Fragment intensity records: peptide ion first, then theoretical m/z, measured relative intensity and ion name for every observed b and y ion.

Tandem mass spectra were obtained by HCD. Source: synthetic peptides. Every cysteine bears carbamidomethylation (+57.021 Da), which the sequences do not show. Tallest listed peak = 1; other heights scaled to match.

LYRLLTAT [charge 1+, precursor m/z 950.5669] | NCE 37
120.07 / 0.05 "y1+"
277.15 / 0.83 "b2+"
433.26 / 1.00 "b3+"
546.34 / 0.21 "b4+"
659.42 / 0.10 "b5+"
674.42 / 0.10 "y6+"
760.47 / 0.17 "b6+"
831.51 / 0.14 "b7+"
837.48 / 0.07 "y7+"

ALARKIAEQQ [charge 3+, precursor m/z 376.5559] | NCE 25
147.08 / 0.45 "y1+"
185.13 / 0.50 "b2+"
256.17 / 0.04 "b3+"
327.23 / 0.05 "b6++"
362.75 / 0.08 "b7++"
412.27 / 0.04 "b4+"
427.27 / 0.27 "b8++"
472.27 / 0.31 "y8++"
491.30 / 1.00 "b9++"
528.81 / 0.13 "y9++"
540.36 / 0.12 "b5+"
653.45 / 0.15 "b6+"
724.48 / 0.09 "b7+"
853.53 / 0.07 "b8+"

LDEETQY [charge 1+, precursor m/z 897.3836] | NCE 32
182.08 / 0.06 "y1+"
229.12 / 1.00 "b2+"
310.14 / 0.25 "y2+"
358.16 / 0.67 "b3+"
411.19 / 0.18 "y3+"
487.20 / 0.42 "b4+"
588.25 / 0.16 "b5+"
716.31 / 0.06 "b6+"

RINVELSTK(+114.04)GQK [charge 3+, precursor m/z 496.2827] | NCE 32
147.11 / 0.08 "y1+"
242.16 / 0.01 "b4++"
270.19 / 0.03 "b2+"
275.17 / 0.02 "y2+"
306.68 / 0.03 "b5++"
332.19 / 0.19 "y3+"
338.19 / 0.03 "y5++"
381.71 / 0.03 "y6++"
384.24 / 0.32 "b3+"
406.73 / 0.02 "b7++"
438.25 / 0.01 "y7++"
483.30 / 0.59 "b4+"
574.33 / 0.17 "y4+"
612.35 / 1.00 "b5+"
675.38 / 0.22 "y5+"
725.43 / 0.20 "b6+"
762.41 / 0.53 "y6+"
812.46 / 0.07 "b7+"
875.49 / 0.26 "y7+"
913.51 / 0.04 "b8+"
1004.54 / 0.03 "y8+"

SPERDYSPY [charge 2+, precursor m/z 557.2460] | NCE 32
182.08 / 0.03 "y1+"
185.09 / 0.05 "b2+"
279.13 / 1.00 "y2+"
366.17 / 0.08 "y3+"
374.67 / 0.04 "b6++"
418.18 / 0.04 "b7++"
466.71 / 0.05 "b8++"
470.24 / 0.02 "b4+"
513.73 / 0.03 "y8++"
585.26 / 0.06 "b5+"
748.33 / 0.16 "b6+"
800.36 / 0.01 "y6+"
835.36 / 0.67 "b7+"
929.40 / 0.03 "y7+"

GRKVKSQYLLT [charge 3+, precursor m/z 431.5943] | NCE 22
120.07 / 0.27 "y1+"
233.15 / 0.06 "y2+"
474.27 / 0.11 "b8++"
530.82 / 0.66 "b9++"
587.36 / 1.00 "b10++"

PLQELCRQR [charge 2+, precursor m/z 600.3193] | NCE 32
175.12 / 1.00 "y1+"
211.14 / 0.93 "b2+"
303.18 / 0.40 "y2+"
339.20 / 0.69 "b3+"
366.70 / 0.47 "y5++"
431.22 / 0.10 "y6++"
459.28 / 0.12 "y3+"
468.25 / 0.48 "b4+"
495.25 / 0.60 "y7++"
513.26 / 0.10 "b8++"
551.79 / 0.77 "y8++"
581.33 / 0.18 "b5+"
619.31 / 0.18 "y4+"
732.39 / 0.26 "y5+"
741.36 / 0.04 "b6+"
861.44 / 0.15 "y6+"
897.46 / 0.32 "b7+"
989.49 / 0.19 "y7+"
1025.52 / 0.40 "b8+"
1102.58 / 0.04 "y8+"

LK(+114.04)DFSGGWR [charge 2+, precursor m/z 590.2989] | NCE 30
175.12 / 0.05 "y1+"
356.23 / 0.09 "b2+"
361.20 / 0.02 "y2+"
418.22 / 0.02 "y3+"
471.26 / 0.07 "b3+"
475.24 / 0.09 "y4+"
533.76 / 0.33 "y8++"
562.27 / 0.22 "y5+"
618.32 / 0.02 "b4+"
705.36 / 0.02 "b5+"
709.34 / 0.26 "y6+"
819.40 / 0.02 "b7+"
824.37 / 1.00 "y7+"
1066.51 / 0.10 "y8+"

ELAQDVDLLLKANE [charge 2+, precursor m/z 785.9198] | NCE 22
148.06 / 0.06 "y1+"
243.13 / 0.26 "b2+"
262.10 / 0.43 "y2+"
314.17 / 0.17 "b3+"
333.14 / 0.31 "y3+"
442.23 / 0.16 "b4+"
461.24 / 1.00 "y4+"
557.26 / 0.15 "b5+"
574.32 / 0.59 "y5+"
619.85 / 0.03 "b11++"
629.34 / 0.17 "y11++"
655.37 / 0.14 "b12++"
656.33 / 0.28 "b6+"
664.86 / 0.34 "y12++"
687.40 / 0.40 "y6+"
712.39 / 0.30 "b13++"
721.40 / 0.04 "y13++"
771.35 / 0.11 "b7+"
800.49 / 0.17 "y7+"
884.44 / 0.16 "b8+"
915.51 / 0.47 "y8+"
997.52 / 0.24 "b9+"
1014.58 / 0.18 "y9+"
1110.60 / 0.27 "b10+"
1129.61 / 0.28 "y10+"
1238.70 / 0.07 "b11+"
1257.67 / 0.12 "y11+"
1309.74 / 0.17 "b12+"
1328.71 / 0.14 "y12+"

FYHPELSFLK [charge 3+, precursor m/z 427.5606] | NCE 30
147.11 / 0.31 "y1+"
260.20 / 0.20 "y2+"
337.65 / 0.02 "b5++"
407.27 / 0.12 "y3+"
417.24 / 0.25 "y7++"
437.71 / 0.01 "b7++"
448.20 / 0.32 "b3+"
485.77 / 0.18 "y8++"
494.30 / 0.23 "y4+"
567.30 / 0.12 "y9++"
607.38 / 0.16 "y5+"
674.29 / 0.11 "b5+"
736.42 / 0.12 "y6+"
787.38 / 0.04 "b6+"
833.48 / 1.00 "y7+"
874.41 / 0.09 "b7+"
1021.48 / 0.01 "b8+"

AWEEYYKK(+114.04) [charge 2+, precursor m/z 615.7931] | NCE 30
258.12 / 0.94 "b2+"
261.16 / 0.18 "y1+"
387.17 / 0.14 "b3+"
389.25 / 0.38 "y2+"
516.21 / 0.05 "b4+"
552.31 / 0.37 "y3+"
580.27 / 0.05 "y7++"
679.27 / 0.02 "b5+"
715.38 / 0.39 "y4+"
844.42 / 0.46 "y5+"
973.46 / 1.00 "y6+"
1159.54 / 0.01 "y7+"

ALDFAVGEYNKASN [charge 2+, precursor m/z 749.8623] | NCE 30
133.06 / 0.23 "y1+"
185.13 / 0.33 "b2+"
220.09 / 0.22 "y2+"
291.13 / 0.03 "y3+"
300.16 / 0.92 "b3+"
419.22 / 0.43 "y4+"
447.22 / 0.23 "b4+"
518.26 / 0.52 "b5+"
533.27 / 0.21 "y5+"
617.33 / 0.14 "b6+"
696.33 / 0.26 "y6+"
803.39 / 0.04 "b8+"
825.37 / 0.11 "y7+"
882.40 / 1.00 "y8+"
966.46 / 0.01 "b9+"
981.46 / 0.48 "y9+"
1052.50 / 0.27 "y10+"
1080.50 / 0.02 "b10+"
1199.57 / 0.07 "y11+"
1208.59 / 0.01 "b11+"
1279.63 / 0.10 "b12+"
1314.60 / 0.08 "y12+"
1366.66 / 0.03 "b13+"

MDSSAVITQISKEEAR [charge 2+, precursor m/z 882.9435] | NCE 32
175.12 / 0.07 "y1+"
246.16 / 0.16 "y2+"
247.07 / 0.10 "b2+"
334.11 / 0.08 "b3+"
375.20 / 0.07 "y3+"
421.14 / 0.02 "b4+"
492.18 / 0.24 "b5+"
504.24 / 0.08 "y4+"
531.28 / 0.06 "y9++"
587.82 / 0.10 "y10++"
591.24 / 0.19 "b6+"
632.34 / 0.06 "y5+"
637.36 / 0.11 "y11++"
672.88 / 0.04 "y12++"
704.33 / 0.06 "b7+"
716.39 / 0.07 "y13++"
719.37 / 0.35 "y6+"
759.91 / 0.22 "y14++"
805.38 / 0.02 "b8+"
817.42 / 0.06 "y15++"
832.45 / 0.26 "y7+"
933.43 / 0.01 "b9+"
960.51 / 0.28 "y8+"
1061.56 / 1.00 "y9+"
1174.64 / 0.85 "y10+"
1273.71 / 0.32 "y11+"
1344.75 / 0.09 "y12+"
1431.78 / 0.04 "y13+"
1518.81 / 0.02 "y14+"
1519.73 / 0.03 "b14+"